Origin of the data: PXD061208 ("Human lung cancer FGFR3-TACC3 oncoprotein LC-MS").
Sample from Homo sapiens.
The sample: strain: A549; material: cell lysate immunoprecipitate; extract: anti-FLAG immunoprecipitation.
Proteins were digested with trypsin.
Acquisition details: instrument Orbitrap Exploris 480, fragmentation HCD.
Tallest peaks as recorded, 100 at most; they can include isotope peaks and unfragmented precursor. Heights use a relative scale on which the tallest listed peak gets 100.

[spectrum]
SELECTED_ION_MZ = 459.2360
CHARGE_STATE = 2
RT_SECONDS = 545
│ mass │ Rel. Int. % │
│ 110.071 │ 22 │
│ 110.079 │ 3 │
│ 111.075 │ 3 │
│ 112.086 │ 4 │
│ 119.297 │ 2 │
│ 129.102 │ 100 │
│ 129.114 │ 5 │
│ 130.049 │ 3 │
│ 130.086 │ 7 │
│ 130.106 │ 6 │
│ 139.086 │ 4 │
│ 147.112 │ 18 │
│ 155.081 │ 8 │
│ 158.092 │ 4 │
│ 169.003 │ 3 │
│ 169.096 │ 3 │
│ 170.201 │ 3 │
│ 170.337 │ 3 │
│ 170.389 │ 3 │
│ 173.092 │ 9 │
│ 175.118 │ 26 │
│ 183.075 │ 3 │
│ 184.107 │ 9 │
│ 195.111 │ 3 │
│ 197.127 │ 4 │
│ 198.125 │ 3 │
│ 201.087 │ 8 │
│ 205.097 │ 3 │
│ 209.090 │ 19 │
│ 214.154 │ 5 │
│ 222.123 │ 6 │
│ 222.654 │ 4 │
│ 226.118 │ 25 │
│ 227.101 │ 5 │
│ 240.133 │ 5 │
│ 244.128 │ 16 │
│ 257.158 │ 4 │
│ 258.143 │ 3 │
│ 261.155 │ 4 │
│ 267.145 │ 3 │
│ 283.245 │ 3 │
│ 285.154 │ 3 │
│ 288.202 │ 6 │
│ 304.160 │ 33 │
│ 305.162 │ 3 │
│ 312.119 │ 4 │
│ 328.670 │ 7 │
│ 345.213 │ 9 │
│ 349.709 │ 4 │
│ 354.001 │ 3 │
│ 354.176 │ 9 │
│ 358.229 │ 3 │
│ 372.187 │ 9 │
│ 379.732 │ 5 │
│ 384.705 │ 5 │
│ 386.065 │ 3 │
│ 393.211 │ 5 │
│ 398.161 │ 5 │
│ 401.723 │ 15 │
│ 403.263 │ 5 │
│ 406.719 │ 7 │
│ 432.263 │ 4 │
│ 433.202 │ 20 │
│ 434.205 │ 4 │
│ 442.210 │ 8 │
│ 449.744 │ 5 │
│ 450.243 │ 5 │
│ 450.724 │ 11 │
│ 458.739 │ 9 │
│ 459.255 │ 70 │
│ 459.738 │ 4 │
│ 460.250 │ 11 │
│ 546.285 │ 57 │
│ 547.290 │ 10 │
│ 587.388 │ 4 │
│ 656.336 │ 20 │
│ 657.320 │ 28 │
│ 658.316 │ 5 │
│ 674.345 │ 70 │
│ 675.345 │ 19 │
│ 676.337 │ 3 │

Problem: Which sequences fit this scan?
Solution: DKQIEER (0.99)

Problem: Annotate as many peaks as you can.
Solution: 175.118 [y1 +R], 304.160 [y2 +E], 433.202 [y3 +E], 546.285 [y4 +I], 674.345 [y5 +Q], 401.723 [y6(2+) +K], 244.128 [b2 +DK], 372.187 [b3 +Q], 158.092 [y1-NH3], 656.336 [y5-H2O], 657.320 [y5-NH3], 328.670 [y5-H2O(2+)], 393.211 [y6-NH3(2+)], 226.118 [b2-H2O], 227.101 [b2-NH3], 354.176 [b3-H2O], 450.724 [precursor-NH3(2+)], 257.158 [int. KQ], 112.086 [immonium R-NH3], 129.114 [immonium R], 305.162 [y2 isotope], 434.205 [y3 isotope], 547.290 [y4 isotope], 675.345 [y5 isotope]